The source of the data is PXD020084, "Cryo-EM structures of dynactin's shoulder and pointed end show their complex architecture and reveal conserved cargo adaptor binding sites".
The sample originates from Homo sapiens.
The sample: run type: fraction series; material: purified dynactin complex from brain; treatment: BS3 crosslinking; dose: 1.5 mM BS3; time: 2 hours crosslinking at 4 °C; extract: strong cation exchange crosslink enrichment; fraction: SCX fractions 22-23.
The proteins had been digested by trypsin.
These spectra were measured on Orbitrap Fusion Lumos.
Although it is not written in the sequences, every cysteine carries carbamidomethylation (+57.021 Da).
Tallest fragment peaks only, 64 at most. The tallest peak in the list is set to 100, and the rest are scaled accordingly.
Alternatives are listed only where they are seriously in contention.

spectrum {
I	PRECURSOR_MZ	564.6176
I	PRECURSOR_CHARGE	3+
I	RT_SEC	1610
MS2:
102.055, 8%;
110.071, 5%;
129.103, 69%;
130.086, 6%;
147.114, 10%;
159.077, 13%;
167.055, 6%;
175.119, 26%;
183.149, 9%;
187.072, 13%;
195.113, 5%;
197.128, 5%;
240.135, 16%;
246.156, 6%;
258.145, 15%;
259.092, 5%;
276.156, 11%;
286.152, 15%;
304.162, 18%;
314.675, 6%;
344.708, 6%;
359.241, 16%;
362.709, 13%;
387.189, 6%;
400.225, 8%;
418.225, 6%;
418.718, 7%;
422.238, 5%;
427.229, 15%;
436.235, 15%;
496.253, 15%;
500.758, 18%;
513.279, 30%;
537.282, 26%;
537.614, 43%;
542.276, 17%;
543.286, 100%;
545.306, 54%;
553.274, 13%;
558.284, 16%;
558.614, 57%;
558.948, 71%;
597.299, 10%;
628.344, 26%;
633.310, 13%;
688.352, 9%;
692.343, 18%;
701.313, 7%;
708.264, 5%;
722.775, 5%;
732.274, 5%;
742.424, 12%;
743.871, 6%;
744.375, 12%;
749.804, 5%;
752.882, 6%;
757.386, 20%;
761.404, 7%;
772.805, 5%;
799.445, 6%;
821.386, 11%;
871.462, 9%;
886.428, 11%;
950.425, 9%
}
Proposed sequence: QLRDTKEEM(+15.99)GELAR
P(correct): 99%
Other contenders: -
Modified residues: oxidation on M9
Elemental formula: C68H118N22O26S
Precursor error: +0.1 ppm
Explained intensity: 55%
Cleavages seen: 8 of 13
Protein's organism: Homo sapiens
Precursor neutral mass: 1690.831 Da
Order not shown by the fragments: Q1-D4, T5-K6, G10-E11
Peaks accounted for:
m/z 102.055: imm E
m/z 175.119: y1
m/z 246.156: y2
m/z 359.241: y3
m/z 362.709: b6-H2O++
m/z 387.189: int. KEE
m/z 427.229: b7-H2O++
m/z 436.235: b7++
m/z 496.253: b4-NH3
m/z 500.758: b8++
m/z 513.279: b4
m/z 543.286: precursor-CH4SO+++
m/z 545.306: y5
m/z 558.614: precursor-H2O+++
m/z 558.948: precursor-NH3+++
m/z 597.299: b5-NH3
m/z 628.344: y6-CH4SO
m/z 692.343: y6
m/z 742.424: b6
m/z 757.386: y7-CH4SO
m/z 821.386: y7
m/z 871.462: b7
m/z 886.428: y8-CH4SO
m/z 950.425: y8